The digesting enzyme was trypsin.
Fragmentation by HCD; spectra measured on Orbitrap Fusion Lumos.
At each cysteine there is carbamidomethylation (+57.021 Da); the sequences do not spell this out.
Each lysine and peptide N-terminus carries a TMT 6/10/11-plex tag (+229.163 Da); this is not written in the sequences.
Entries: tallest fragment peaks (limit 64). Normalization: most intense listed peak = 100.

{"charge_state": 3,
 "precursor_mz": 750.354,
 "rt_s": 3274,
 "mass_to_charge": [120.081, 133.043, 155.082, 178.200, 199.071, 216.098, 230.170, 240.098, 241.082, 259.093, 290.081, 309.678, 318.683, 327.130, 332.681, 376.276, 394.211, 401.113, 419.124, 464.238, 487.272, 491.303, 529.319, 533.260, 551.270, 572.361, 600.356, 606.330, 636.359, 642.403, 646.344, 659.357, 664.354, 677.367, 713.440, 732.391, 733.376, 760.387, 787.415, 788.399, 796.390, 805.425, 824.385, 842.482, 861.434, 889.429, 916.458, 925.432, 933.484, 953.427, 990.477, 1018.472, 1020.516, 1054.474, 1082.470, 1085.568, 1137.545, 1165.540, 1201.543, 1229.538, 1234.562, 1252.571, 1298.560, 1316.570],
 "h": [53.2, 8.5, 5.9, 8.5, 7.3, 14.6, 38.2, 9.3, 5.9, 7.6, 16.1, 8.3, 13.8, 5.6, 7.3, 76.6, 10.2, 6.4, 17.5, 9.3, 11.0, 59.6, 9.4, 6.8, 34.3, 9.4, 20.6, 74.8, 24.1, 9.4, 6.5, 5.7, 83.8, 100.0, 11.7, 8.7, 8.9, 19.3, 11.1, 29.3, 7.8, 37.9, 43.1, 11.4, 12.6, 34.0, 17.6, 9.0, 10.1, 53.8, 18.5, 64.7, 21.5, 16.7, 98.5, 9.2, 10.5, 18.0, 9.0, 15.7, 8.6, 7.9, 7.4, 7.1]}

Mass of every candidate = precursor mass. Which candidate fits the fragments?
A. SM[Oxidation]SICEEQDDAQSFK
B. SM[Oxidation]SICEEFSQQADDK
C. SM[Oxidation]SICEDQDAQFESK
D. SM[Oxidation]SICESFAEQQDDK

Answer: B
Ion matches (b and y): 7 for A, 15 for B, 6 for C and 8 for D.

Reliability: almost certain, 99%
Labelled peaks: 120.08 (imm(F)) | 133.04 (imm(C(cam))) | 216.10 (internal SQ) | 230.17 (cleaved tag) | 241.08 (internal EE-18) | 259.09 (internal EE) | 290.08 (internal CE) | 376.28 (y1) | 394.21 (y5-18^2) | 401.11 (internal CEE-18) | 419.12 (internal CEE) | 464.24 (b2) | 487.27 (b3-64) | 491.30 (y2) | 533.26 (b3-18) | 551.27 (b3) | 600.36 (b4-64) | 606.33 (y3) | 636.36 (a4) | 646.34 (b4-18) | 659.36 (y4-18) | 664.35 (b4) | 677.37 (y4) | 760.39 (b5-64) | 787.42 (y5-18) | 788.40 (y5-17) | 796.39 (a5) | 805.43 (y5) | 824.39 (b5) | 889.43 (b6-64) | 916.46 (y6-17) | 925.43 (a6) | 933.48 (y6) | 953.43 (b6) | 1018.47 (b7-64) | 1020.52 (y7) | 1054.47 (a7) | 1082.47 (b7) | 1165.54 (b8-64) | 1201.54 (a8) | 1229.54 (b8) | 1252.57 (b9-64) | 1298.56 (b9-18) | 1316.57 (b9)